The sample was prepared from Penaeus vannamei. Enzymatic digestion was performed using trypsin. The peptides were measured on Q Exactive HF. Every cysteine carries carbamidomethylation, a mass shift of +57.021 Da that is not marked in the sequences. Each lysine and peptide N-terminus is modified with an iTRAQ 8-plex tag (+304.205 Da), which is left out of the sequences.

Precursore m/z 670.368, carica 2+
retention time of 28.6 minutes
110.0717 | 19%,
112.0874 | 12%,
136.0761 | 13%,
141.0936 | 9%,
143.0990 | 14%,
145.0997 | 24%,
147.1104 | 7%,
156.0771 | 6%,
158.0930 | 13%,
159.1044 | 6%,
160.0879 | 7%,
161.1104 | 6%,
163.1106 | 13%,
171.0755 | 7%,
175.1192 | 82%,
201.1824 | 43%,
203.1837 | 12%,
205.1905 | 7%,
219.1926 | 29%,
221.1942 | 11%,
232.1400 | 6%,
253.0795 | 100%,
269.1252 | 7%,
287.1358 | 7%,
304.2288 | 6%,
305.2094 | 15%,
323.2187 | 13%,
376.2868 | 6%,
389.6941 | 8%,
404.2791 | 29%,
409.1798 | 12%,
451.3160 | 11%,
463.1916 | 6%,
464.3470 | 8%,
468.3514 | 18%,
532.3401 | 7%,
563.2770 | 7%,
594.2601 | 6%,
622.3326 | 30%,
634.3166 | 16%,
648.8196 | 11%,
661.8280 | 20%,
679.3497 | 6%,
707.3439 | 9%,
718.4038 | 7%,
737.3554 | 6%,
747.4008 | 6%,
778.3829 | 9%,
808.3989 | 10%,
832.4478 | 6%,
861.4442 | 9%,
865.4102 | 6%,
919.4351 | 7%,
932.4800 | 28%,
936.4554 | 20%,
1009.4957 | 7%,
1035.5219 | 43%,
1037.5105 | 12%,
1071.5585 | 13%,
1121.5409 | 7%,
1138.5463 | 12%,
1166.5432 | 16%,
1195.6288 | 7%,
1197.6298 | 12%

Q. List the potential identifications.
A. VQADNYIGR
Estimated confidence: almost certain, 99%

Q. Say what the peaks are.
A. 175.12 = y1, 232.14 = y2, 622.33 = y5, 737.36 = y6, 808.40 = y7, 936.46 = y8, 404.28 = b1, 532.34 = b2, 718.40 = b4, 832.45 = b5, 158.09 = y1-NH3, 919.44 = y8-NH3, 376.29 = a1, 112.09 = Imm-R-NH3, 136.08 = Imm-Y

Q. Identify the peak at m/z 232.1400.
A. m/z 232.1400 is due to y2, that is, the last 2 residues (GR), charge 1+.

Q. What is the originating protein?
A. Eukaryotic translation initiation factor 3 subunit F (C7M84_002488, A0A423TQV7), residues 215 to 223.

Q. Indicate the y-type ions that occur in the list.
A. y1, y2, y5, y6, y7 and y8.

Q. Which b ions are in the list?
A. b1, b2, b4 and b5.